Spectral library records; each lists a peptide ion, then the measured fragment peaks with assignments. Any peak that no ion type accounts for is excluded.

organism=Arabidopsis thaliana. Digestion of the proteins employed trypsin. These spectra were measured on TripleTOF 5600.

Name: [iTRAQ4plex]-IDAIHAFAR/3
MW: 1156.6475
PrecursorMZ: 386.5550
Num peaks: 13
145.108 34 whole tag
175.116 30 y(1)
229.128 22 y(2)-NH3
258.197 17 b(1)
347.704 18 b(5)++
373.219 100 b(2)
393.225 44 y(3)
416.266 25 a(3)
444.252 68 b(3)
464.263 54 y(4)
529.351 11 a(4)
557.348 41 b(4)
601.321 31 y(5)
Confidence: 0.99

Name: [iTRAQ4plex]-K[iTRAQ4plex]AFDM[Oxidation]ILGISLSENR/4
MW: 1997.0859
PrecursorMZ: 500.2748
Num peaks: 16
145.108 25 whole tag
289.157 46 y(2)
418.198 28 y(3)
449.232 89 b(5)++
495.769 39 prec-H2O++++
505.233 100 y(4)
590.838 70 b(8)++
690.902 26 b(10)++
705.359 95 y(6)
738.441 16 b(11)-H2O++
750.437 52 b(4)
833.474 19 b(5)-CH4SO
875.475 57 y(8)
897.466 21 b(5)
982.562 29 a(6)
1010.558 100 b(6)
Confidence: 0.99

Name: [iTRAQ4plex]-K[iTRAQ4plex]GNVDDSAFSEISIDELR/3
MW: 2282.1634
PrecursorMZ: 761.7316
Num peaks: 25
288.198 63 y(2)
294.688 37 b(3)++
401.730 56 b(5)++
417.241 60 y(3)
459.255 39 b(6)++
502.766 44 b(7)++
532.271 27 y(4)
538.287 56 b(8)++
560.369 27 a(3)
588.370 44 b(3)
611.822 25 b(9)++
645.367 34 y(5)
646.334 38 b(10)-H2O++
655.340 34 b(10)++
719.852 38 b(11)++
732.381 100 y(6)
776.403 31 b(12)++
845.479 54 y(7)
917.483 41 b(6)
974.508 43 y(8)
1043.534 25 y(9)-H2O
1057.540 25 b(8)-H2O
1061.557 92 y(9)
1075.573 56 b(8)
1208.611 44 y(10)
Confidence: 0.99